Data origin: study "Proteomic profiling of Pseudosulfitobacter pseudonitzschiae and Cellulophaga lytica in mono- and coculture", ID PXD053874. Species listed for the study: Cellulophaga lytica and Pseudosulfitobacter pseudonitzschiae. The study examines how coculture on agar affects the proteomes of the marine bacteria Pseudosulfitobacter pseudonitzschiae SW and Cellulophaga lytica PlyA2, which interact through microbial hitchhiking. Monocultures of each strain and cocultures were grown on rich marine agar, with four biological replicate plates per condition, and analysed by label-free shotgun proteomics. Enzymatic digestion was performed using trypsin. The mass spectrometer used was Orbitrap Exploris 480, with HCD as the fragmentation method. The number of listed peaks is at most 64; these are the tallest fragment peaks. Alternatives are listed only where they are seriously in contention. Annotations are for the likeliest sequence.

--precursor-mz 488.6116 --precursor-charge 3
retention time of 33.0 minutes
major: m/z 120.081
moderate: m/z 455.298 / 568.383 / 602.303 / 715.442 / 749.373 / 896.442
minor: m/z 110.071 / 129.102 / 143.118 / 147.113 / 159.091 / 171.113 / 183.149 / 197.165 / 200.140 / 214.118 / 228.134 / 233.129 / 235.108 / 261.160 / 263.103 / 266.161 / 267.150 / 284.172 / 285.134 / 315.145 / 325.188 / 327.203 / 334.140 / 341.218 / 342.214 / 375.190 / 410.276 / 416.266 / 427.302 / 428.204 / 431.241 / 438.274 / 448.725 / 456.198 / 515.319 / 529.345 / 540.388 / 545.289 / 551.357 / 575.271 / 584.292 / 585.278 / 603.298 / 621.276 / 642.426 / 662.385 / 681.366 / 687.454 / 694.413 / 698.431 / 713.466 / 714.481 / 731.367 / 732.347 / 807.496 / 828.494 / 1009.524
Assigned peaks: y1 +K 147.113 | y2 +H 284.172 | y3 +F 431.241 | y4 +N 545.289 | y5 +G 602.303 | y6 +F 749.373 | y6 2+ 375.190 | y7 +F 896.442 | y7 2+ 448.725 | y8 +L 1009.524 | b3 +KVN 342.214 | b4 +L 455.298 | b5 +L 568.383 | y1-H2O 129.102 | y2-H2O 266.161 | y5-NH3 585.278 | y6-NH3 732.347 | b3-NH3 325.188 | b4-NH3 438.274 | b5-NH3 551.357 | b6-NH3 698.431 | a4 427.302 | a5 540.388 | int. NL-CO 200.140 | int. VN 214.118 | int. NL 228.134 | int. LF 261.160 | int. FH 285.134 | int. VNL 327.203 | int. NLL 341.218 | int. GNFH 456.198 | imm(H) 110.071 | imm(F) 120.081
Suggested sequence: KVNLLFFGNFHK
Confidence: firm, 99%
Next best: none
Modified residues: none; Chemical formula: C72H106N18O15; Calculated monoisotopic mass: 1462.8085 Da; Explained intensity: 72%; Cleavages seen: 9 of 11; From protein: Metal-dependent phosphohydrolase HD sub domain protein (Celly_1627, F0RAA7); Order not shown by the fragments: K1-N3